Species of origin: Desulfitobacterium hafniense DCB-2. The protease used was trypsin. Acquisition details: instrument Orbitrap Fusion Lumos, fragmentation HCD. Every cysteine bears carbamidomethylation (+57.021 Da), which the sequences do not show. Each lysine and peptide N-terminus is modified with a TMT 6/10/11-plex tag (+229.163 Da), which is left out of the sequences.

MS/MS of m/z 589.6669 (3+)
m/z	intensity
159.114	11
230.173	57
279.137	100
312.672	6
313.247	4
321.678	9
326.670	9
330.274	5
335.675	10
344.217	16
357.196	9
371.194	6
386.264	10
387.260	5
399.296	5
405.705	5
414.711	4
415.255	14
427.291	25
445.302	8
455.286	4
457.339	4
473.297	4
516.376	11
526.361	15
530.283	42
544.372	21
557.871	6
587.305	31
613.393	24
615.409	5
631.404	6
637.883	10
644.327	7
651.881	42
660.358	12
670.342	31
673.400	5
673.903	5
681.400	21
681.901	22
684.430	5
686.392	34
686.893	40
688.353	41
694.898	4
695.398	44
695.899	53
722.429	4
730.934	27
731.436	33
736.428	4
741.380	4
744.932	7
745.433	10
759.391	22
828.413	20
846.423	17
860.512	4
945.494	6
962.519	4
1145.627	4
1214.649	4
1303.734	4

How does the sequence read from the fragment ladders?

The precursor sits at m/z 589.6669 with charge 3+, so the neutral mass is 1765.979 Da.

b series read N-terminus first; origin at a proton (1.007):
b1 344.217: +343.210 = N with the terminal +229.16
b2 415.255: +71.038 = A
b3 530.283: +115.028 = D
b4 587.305: +57.022 = G
b5 688.353: +101.048 = T
b6 759.391: +71.038 = A
b7 846.423: +87.032 = S
b8 945.494: +99.071 = V
(MH+ - H2O) less the final b ion: 803.48 = a stretch of undetermined residues

These singly charged ions give only part of the sequence: NADGTASV{803.48}.

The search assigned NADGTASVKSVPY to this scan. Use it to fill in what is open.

Gap 803.48 -> K[TMT6plex]SVPY (803.474)
Its calculated mass is 1765.962 Da, and the precursor gives 1765.979.

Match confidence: 99%
Fragment annotation: 279.137 -> y2, 344.217 -> b1, 415.255 -> b2, 530.283 -> b3, 587.305 -> b4, 688.353 -> b5, 759.391 -> b6, 846.423 -> b7, 945.494 -> b8, 651.881 -> b9++, 695.398 -> b10++, 744.932 -> b11++, 670.342 -> b5-H2O, 741.380 -> b6-H2O, 828.413 -> b7-H2O, 686.392 -> b10-H2O++, 387.260 -> a2, 660.358 -> a5, 427.291 -> KS-H2O internal, 445.302 -> KS internal, 457.339 -> VK internal, 526.361 -> SVK-H2O internal, 544.372 -> SVK internal, 615.409 -> ASVK internal, 631.404 -> SVKS internal, 230.173 -> cleaved tag, 686.893 -> b10-H2O++ isotope, 695.899 -> b10++ isotope, 745.433 -> b11++ isotope